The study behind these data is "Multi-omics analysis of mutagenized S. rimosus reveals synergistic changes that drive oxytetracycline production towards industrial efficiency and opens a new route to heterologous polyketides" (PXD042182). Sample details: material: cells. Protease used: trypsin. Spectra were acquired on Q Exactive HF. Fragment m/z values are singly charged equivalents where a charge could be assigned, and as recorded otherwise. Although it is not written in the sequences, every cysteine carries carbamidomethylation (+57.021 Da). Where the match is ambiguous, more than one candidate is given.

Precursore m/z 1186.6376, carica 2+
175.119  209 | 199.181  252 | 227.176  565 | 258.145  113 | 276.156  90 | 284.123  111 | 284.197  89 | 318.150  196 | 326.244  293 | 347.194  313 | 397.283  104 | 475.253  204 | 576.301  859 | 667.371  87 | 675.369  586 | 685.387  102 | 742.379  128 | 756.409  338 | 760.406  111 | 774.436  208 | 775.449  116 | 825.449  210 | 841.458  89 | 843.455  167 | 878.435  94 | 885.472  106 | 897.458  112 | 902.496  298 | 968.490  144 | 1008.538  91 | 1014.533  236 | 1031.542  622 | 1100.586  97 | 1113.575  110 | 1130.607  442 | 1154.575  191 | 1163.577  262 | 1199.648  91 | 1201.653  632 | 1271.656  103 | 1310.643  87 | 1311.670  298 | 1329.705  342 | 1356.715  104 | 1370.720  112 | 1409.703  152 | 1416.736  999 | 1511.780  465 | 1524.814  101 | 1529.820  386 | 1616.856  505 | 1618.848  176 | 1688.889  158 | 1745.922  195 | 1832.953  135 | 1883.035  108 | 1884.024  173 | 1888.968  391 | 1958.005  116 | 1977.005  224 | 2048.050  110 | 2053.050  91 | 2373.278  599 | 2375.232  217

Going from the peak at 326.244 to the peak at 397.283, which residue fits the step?
The peaks are 71.039 apart, matching alanine (A) with residue mass 71.037.

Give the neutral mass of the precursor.
Mass (neutral) 2371.261 Da, computed as (m/z − 1.00728) × 2.

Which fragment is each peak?
276.156,y2
347.194,y3
475.253,y4
576.301,y5
675.369,y6
774.436,y7
902.496,y8
1031.542,y9
1130.607,y10
1201.653,y11
1329.705,y12
1416.736,y13
1529.820,y14
1616.856,y15
1888.968,y19
227.176,b2
326.244,b3
397.283,b4
685.387,b8
843.455,b10
258.145,y2-H2O
885.472,y8-NH3
1113.575,y10-NH3
756.409,y14-H2O^2+
1958.005,y20-H2O
825.449,b10-H2O
199.181,a2
284.197,int. LVA

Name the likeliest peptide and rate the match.
LLVASGSGASLSQAVEQVVTQAEK (confident, 99%)

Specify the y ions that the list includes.
y2, y3, y4, y5, y6, y7, y8, y9, y10, y11, y12, y13, y14, y15 and y19.

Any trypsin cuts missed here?
None present.